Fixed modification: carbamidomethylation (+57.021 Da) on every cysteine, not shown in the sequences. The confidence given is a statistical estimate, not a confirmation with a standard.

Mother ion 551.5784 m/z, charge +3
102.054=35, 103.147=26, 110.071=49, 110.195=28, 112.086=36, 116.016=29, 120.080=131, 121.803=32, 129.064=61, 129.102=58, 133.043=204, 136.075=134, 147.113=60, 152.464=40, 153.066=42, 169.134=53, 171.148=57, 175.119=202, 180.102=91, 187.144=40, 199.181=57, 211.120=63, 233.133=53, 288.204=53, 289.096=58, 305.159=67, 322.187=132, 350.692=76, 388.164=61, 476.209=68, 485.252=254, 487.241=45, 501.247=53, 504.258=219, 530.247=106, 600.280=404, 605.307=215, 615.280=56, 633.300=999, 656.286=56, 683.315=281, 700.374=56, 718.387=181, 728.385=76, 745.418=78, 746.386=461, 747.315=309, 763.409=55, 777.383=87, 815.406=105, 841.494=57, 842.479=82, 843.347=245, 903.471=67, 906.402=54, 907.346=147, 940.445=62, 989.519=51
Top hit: ARFEELCM[+15.9949]DYFR - 99%
Modified residues: oxidation on M8 | Molecular formula: C72H105N19O22S2 | Calculated monoisotopic mass: 1651.7123 Da | Precursor error: +0.6 ppm | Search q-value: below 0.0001 | From protein: Heat shock protein HSP70 (HSP70, A0A125YXI9) | Taxon: Toxoplasma gondii | Neutral mass: 1651.713 Da | Order taken from the database: A1-E4
Peak identities: imm(E) 102.054, imm(R-NH3) 112.086, imm(F) 120.080, imm(C(cam)) 133.043, imm(Y) 136.075, y1 175.119, b2-NH3 211.120, y2-NH3 305.159, y2 322.187, y3 485.252, b4 504.258, prec-CH4SO³⁺ 530.247, y4 600.280, a5 605.307, b5 633.300, y5-CH4SO 683.315, a6 718.387, b6 746.386, y5 747.315, y6-CH4SO 843.347, y6 907.346

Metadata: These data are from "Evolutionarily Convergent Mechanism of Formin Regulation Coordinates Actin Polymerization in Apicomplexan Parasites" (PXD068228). Sample source (organism): Toxoplasma gondii ME49. Bead-bound proteins boiled in reducing buffer, partly separated on 12% Bis-Tris gel, Coomassie-stained, excised, reduced, alkylated, trypsin-digested in gel; 2 h C18 nanoLC on Orbitrap Eclipse, data-dependent HCD MS2. Experimental condition: strain: ME49; extract: in-gel tryptic digest. Proteins were subjected to digestion with trypsin. Source instrument: Orbitrap Eclipse.